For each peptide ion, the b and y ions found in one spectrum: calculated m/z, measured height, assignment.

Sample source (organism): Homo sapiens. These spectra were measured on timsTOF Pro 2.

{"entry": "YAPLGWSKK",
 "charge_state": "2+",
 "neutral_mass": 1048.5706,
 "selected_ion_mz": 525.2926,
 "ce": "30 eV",
 "mzs": [362.240, 445.245, 548.319, 605.341, 688.345, 718.425, 815.477, 886.515, 903.472],
 "intensities": [874, 528, 368, 510, 337, 398, 999, 437, 346],
 "ann": ["y3", "b4", "y4", "y5", "b6", "y6", "y7", "y8", "b8"]}

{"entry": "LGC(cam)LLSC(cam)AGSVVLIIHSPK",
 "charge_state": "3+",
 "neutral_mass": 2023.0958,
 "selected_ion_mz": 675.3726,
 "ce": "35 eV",
 "mzs": [331.143, 331.198, 404.258, 444.228, 453.792, 557.312, 575.353, 581.341, 644.344, 694.425, 734.403, 790.945, 807.509, 847.487, 875.411, 906.577, 932.433, 939.502, 1005.646, 1092.678, 1118.533, 1149.699, 1220.736],
 "intensities": [580, 434, 556, 409, 692, 258, 702, 107, 278, 429, 999, 463, 414, 439, 171, 253, 146, 273, 302, 609, 190, 366, 224],
 "ann": ["b3", "y3", "y7 2+", "b4", "y8 2+", "b5", "y11 2+", "y5", "b6", "y6", "y14 2+", "y15 2+", "y7", "y16 2+", "b8", "y8", "b9", "b18 2+", "y9", "y10", "b11", "y11", "y12"]}

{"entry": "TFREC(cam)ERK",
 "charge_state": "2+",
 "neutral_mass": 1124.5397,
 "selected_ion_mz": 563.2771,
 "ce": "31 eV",
 "mzs": [303.214, 405.224, 432.257, 534.267, 592.287, 694.298, 721.330, 823.340],
 "intensities": [486, 225, 400, 462, 800, 252, 999, 142],
 "ann": ["y2", "b3", "y3", "b4", "y4", "b5", "y5", "b6"]}

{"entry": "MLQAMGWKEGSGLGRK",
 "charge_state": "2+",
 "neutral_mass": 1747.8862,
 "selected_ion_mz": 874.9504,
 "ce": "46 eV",
 "mzs": [373.190, 444.228, 575.268, 632.289, 818.369, 1117.611, 1174.633, 1305.673, 1376.710],
 "intensities": [999, 806, 806, 849, 419, 365, 730, 451, 430],
 "ann": ["b3", "b4", "b5", "b6", "b7", "y10", "y11", "y12", "y13"]}

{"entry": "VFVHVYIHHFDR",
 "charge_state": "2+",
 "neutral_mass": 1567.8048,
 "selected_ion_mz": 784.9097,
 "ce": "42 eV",
 "mzs": [437.214, 483.271, 574.273, 582.340, 711.332, 745.403, 824.416, 858.487, 987.480, 1086.548, 1132.605, 1223.607, 1322.675],
 "intensities": [409, 999, 742, 628, 580, 447, 523, 400, 723, 837, 676, 761, 209],
 "ann": ["y3", "b4", "y4", "b5", "y5", "b6", "y6", "b7", "y7", "y8", "b9", "y9", "y10"]}

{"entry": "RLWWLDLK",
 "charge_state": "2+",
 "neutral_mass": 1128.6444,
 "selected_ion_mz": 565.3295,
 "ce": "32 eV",
 "mzs": [260.197, 375.224, 456.272, 488.308, 642.351, 674.387, 755.435, 860.466, 870.462, 983.546],
 "intensities": [287, 180, 212, 188, 160, 73, 257, 124, 999, 137],
 "ann": ["y2", "y3", "b3", "y4", "b4", "y5", "b5", "y6", "b6", "b7"]}

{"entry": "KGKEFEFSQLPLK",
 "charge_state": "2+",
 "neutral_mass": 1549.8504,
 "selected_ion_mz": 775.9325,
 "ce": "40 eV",
 "mzs": [357.250, 443.261, 685.424, 832.493, 866.441, 953.473, 961.535, 1081.531, 1108.604, 1194.615, 1237.646, 1404.752],
 "intensities": [999, 407, 338, 461, 584, 553, 530, 238, 761, 983, 377, 446],
 "ann": ["y3", "b4", "y6", "y7", "b7", "b8", "y8", "b9", "y9", "b10", "y10", "b12"]}

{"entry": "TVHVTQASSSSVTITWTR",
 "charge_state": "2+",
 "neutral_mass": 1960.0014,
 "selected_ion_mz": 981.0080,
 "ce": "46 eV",
 "mzs": [338.182, 538.298, 666.357, 737.394, 777.425, 824.426, 963.526, 1137.590, 1184.591],
 "intensities": [999, 891, 547, 585, 535, 331, 356, 229, 681],
 "ann": ["b3", "b5", "b6", "b7", "y6", "b8", "y8", "y10", "b12"]}

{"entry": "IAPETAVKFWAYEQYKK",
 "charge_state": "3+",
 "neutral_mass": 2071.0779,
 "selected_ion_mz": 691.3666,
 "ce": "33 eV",
 "mzs": [695.861, 745.396, 780.914, 831.438, 858.436, 895.959, 944.486, 963.493, 980.004],
 "intensities": [477, 164, 522, 427, 250, 999, 327, 331, 281],
 "ann": ["y10 2+", "y11 2+", "y12 2+", "y13 2+", "y6", "y14 2+", "y15 2+", "b16 2+", "y16 2+"]}

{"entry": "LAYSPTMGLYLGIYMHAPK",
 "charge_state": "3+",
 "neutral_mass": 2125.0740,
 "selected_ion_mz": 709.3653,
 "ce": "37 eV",
 "mzs": [348.192, 435.224, 452.262, 458.739, 515.281, 583.302, 681.866, 746.365, 747.386, 764.365, 797.910, 846.436, 859.449, 889.952, 916.471, 934.470, 1029.555, 1192.618, 1305.702, 1362.724],
 "intensities": [651, 833, 386, 772, 416, 469, 984, 825, 530, 340, 659, 68, 575, 174, 659, 643, 560, 999, 386, 182],
 "ann": ["b3", "b4", "y4", "y8 2+", "y9 2+", "y5", "y12 2+", "y6", "y13 2+", "b7", "y14 2+", "y15 2+", "y7", "y16 2+", "y8", "b9", "y9", "y10", "y11", "y12"]}

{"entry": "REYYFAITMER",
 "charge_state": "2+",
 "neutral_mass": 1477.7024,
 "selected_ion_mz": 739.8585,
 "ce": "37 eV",
 "mzs": [759.346, 830.383, 867.439, 943.467, 1030.503, 1044.515, 1193.566, 1304.598],
 "intensities": [447, 764, 823, 529, 118, 999, 294, 447],
 "ann": ["b5", "b6", "y7", "b7", "y8", "b8", "y9", "b10"]}

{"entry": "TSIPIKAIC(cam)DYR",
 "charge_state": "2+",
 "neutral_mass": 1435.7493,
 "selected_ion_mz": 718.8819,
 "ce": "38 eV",
 "mzs": [302.171, 399.224, 512.308, 711.440, 925.456, 1038.540, 1135.593, 1248.677],
 "intensities": [745, 573, 565, 631, 999, 426, 508, 426],
 "ann": ["b3", "b4", "b5", "b7", "y7", "y8", "y9", "y10"]}